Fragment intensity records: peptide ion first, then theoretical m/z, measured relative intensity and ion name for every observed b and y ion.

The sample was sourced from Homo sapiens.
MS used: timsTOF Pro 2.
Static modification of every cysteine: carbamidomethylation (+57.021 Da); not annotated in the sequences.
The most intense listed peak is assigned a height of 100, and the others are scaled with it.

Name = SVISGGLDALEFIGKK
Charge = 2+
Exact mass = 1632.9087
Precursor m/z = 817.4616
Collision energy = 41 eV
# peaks
275.208: 55 <y2>
300.192: 34 <b3>
332.229: 88 <y3>
387.224: 51 <b4>
444.245: 28 <b5>
445.313: 71 <y4>
501.267: 49 <b6>
592.382: 87 <y5>
614.351: 20 <b7>
721.424: 100 <y6>
729.378: 39 <b8>
800.415: 25 <b9>
834.508: 51 <y7>
905.545: 21 <y8>
913.499: 13 <b10>
1020.572: 84 <y9>
1042.542: 41 <b11>
1133.656: 24 <y10>
1189.610: 36 <b12>
1190.678: 48 <y11>
1247.699: 26 <y12>
1302.694: 47 <b13>
1334.731: 35 <y13>
1447.816: 36 <y14>

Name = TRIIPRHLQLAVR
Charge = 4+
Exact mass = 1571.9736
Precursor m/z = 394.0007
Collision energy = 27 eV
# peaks
258.156: 35 <b2>
274.187: 40 <y2>
345.224: 100 <y3>
369.243: 51 <b6(2+)>
371.240: 42 <b3>
437.772: 66 <b7(2+)>
458.309: 44 <y4>
484.324: 52 <b4>
494.314: 41 <b8(2+)>
496.809: 36 <y8(2+)>
545.336: 36 <y9(2+)>
558.343: 9 <b9(2+)>
586.367: 28 <y5>
699.451: 14 <y6>
737.478: 27 <b6>

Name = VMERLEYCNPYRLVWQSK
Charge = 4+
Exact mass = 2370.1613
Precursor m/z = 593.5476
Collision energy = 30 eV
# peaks
234.145: 64 <y2>
379.697: 49 <b6(2+)>
516.260: 38 <b4>
548.283: 38 <y4>
588.830: 88 <y9(2+)>
598.265: 100 <b9(2+)>
645.851: 83 <y10(2+)>
725.867: 94 <y11(2+)>
758.387: 39 <b6>
806.374: 40 <b12(2+)>
807.398: 67 <y12(2+)>
912.450: 60 <b14(2+)>
921.450: 62 <b7>
1006.512: 54 <y15(2+)>
1081.480: 24 <b8>
1176.652: 43 <y9>

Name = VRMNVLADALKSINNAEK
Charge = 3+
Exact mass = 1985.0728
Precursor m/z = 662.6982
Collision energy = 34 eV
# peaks
544.309: 76 <y10(2+)>
575.278: 100 <y5>
600.329: 32 <b5>
649.866: 47 <b12(2+)>
688.362: 70 <y6>
693.883: 49 <y13(2+)>
713.413: 62 <b6>
775.394: 58 <y7>
899.477: 37 <b8>
903.489: 26 <y8>
920.491: 81 <b17(2+)>
970.514: 69 <b9>
1016.573: 53 <y9>
1083.598: 80 <b10>
1273.675: 35 <y12>